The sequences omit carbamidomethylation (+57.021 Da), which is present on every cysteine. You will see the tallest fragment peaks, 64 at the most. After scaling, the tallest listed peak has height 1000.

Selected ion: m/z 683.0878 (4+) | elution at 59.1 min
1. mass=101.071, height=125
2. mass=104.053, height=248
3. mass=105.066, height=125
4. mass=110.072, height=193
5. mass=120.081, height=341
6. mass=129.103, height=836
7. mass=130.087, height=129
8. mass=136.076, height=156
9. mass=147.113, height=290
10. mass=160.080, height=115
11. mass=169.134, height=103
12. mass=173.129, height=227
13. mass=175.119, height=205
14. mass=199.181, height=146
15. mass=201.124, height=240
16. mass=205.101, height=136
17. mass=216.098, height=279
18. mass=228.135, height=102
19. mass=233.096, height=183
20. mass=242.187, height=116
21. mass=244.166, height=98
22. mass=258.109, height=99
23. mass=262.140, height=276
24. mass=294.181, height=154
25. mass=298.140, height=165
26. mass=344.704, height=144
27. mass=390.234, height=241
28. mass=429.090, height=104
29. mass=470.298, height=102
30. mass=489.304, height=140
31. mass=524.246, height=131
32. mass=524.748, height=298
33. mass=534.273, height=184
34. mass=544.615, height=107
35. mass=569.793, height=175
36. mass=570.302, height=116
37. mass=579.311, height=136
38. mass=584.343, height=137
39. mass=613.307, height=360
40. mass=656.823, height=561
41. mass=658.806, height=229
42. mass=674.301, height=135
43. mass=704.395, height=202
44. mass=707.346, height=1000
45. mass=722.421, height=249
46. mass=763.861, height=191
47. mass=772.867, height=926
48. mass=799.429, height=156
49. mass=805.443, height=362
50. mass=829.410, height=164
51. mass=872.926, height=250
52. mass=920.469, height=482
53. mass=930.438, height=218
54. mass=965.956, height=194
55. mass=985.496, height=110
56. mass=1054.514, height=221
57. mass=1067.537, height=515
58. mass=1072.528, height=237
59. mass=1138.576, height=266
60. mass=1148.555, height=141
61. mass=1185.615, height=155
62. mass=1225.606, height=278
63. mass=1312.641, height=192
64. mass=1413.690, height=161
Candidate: LKDLNSQADSLMTSSAFDTSQVKDK
How sure: 99%
Mods: none; Molecular formula: C114H189N31O44S; Protein's organism: Homo sapiens; Precursor neutral mass: 2728.322 Da; Order not shown by the fragments: L1-K2, D3-L4, S6-Q7, S20-Q21
Labelled peaks: {"101.071": "immonium Q", "104.053": "immonium M", "120.081": "immonium F", "129.103": "y1-18", "130.087": "y1-17", "147.113": "y1", "173.129": "int. SL-28", "201.124": "int. SL", "205.101": "int. MT-28", "216.098": "int. SQ", "228.135": "int. LN", "233.096": "int. MT", "242.187": "b2", "262.140": "y2", "390.234": "y3", "470.298": "b4", "489.304": "y4", "534.273": "y9(2+)", "569.793": "y10(2+)", "584.343": "b5", "613.307": "y11(2+)", "656.823": "y12(2+)", "704.395": "y6", "707.346": "y13(2+)", "763.861": "y14-18(2+)", "772.867": "y14(2+)", "799.429": "b7", "805.443": "y7", "829.410": "y15(2+)", "872.926": "y16(2+)", "920.469": "y8", "930.438": "y17(2+)", "965.956": "y18(2+)", "985.496": "b9", "1054.514": "b10-18", "1067.537": "y9", "1072.528": "b10", "1138.576": "y10", "1185.615": "b11", "1225.606": "y11", "1312.641": "y12", "1413.690": "y13"}

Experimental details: In terms of species, the sample is from Homo sapiens. Sample details: material: kidney tissue; method: LC-MS/MS, Q Exactive HF. Proteolysis was carried out with trypsin. Fragmentation method: HCD.